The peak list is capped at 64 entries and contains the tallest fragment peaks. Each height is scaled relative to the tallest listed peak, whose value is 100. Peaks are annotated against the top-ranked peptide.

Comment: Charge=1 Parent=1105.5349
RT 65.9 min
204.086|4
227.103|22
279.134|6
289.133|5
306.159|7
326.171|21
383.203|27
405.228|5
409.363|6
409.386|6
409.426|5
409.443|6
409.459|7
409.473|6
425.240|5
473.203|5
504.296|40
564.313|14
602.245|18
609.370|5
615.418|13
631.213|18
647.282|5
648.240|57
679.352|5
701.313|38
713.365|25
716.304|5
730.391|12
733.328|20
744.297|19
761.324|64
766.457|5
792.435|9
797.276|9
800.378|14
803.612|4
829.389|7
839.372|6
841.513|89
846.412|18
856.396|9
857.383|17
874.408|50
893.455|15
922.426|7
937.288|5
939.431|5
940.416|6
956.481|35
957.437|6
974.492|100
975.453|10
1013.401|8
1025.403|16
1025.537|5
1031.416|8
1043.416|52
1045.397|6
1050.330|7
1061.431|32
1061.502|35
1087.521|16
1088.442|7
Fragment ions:
| m/z | ion |
|---|---|
| 306.159 | y2 |
| 405.228 | y3 |
| 504.296 | y4 |
| 730.391 | y6 |
| 893.455 | y7 |
| 473.203 | b4 |
| 602.245 | b5 |
| 701.313 | b6 |
| 800.378 | b7 |
| 956.481 | b8 |
| 713.365 | y6-17 |
| 1087.521 | parent-18 |
| 326.171 | int PEV |
| 425.240 | int PEVV |
Suggested sequence: (-17.03)-QTYPEVVRM
Assignment confidence: 0.99
Theoretical neutral mass: 1104.5274 Da
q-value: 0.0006
From protein: Serine/threonine-protein phosphatase 2A 56 kDa regulatory subunit epsilon isoform (PPP2R5E, Q16537)
Organism: Homo sapiens
Stretches of unproven order: Q1-T2

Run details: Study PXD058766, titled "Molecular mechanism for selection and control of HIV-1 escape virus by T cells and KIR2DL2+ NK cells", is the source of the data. The study covers Homo sapiens and Human immunodeficiency virus 1. Sample conditions: strain: CD4.221-C*12:02; material: B lymphoblastoid cells; treatment: HIV-1 NL4-3 PolV472A infection; genotype: virus Pol V472A mutant; time: 3 days post infection; extract: HLA class I peptides (W6/32 immunoprecipitation); fraction: odd fraction pool. Enzyme: none (no digestion step). The instrument in this experiment was Q Exactive HF.